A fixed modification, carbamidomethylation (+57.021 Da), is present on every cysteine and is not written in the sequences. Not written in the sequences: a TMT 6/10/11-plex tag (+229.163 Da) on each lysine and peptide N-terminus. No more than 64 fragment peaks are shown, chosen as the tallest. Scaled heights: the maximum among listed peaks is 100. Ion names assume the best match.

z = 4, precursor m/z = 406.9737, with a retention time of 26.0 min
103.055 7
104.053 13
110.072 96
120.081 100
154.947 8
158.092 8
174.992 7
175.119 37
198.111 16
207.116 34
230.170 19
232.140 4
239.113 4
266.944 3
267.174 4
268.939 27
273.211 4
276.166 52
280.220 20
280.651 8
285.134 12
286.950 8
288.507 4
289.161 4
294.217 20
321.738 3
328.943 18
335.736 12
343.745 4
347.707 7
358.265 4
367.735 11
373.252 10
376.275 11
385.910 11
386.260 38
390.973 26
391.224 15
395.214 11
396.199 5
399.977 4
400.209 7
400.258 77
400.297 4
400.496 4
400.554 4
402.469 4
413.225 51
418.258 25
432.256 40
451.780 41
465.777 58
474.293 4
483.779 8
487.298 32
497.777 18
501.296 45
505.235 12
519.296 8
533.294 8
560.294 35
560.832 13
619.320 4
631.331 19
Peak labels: 175.119 [y1] | 276.166 [y2] | 413.225 [y3] | 207.116 [y3^2] | 560.294 [y4] | 280.651 [y4^2] | 631.331 [y5] | 294.217 [b1^2] | 367.735 [b2^2] | 432.256 [b3^2] | 497.777 [b4^2] | 533.294 [b5^2] | 158.092 [y1-NH3] | 395.214 [y3-H2O] | 396.199 [y3-NH3] | 198.111 [y3-H2O^2] | 390.973 [prec-CH4SO^4] | 402.469 [prec-H2O^4] | 239.113 [HT internal] | 285.134 [FH internal] | 104.053 [imm M] | 110.072 [imm H] | 120.081 [imm F] | 230.170 [tag ion] | 391.224 [prec-CH4SO^4 isotope]
Proposed sequence: KM[Oxidation]EMAFHTR
Estimated confidence: firm, 98%
Theoretical neutral mass: 1623.8631 Da
Precursor error: +1.6 ppm
Explained intensity: 54%
Bonds covered: 8 of 8
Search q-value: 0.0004
Residues the ladder does not order: none

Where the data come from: Organism(s): Rattus norvegicus. The peptides result from digestion with trypsin. The peptide ions were fragmented by HCD; the mass spectrometer was Q Exactive.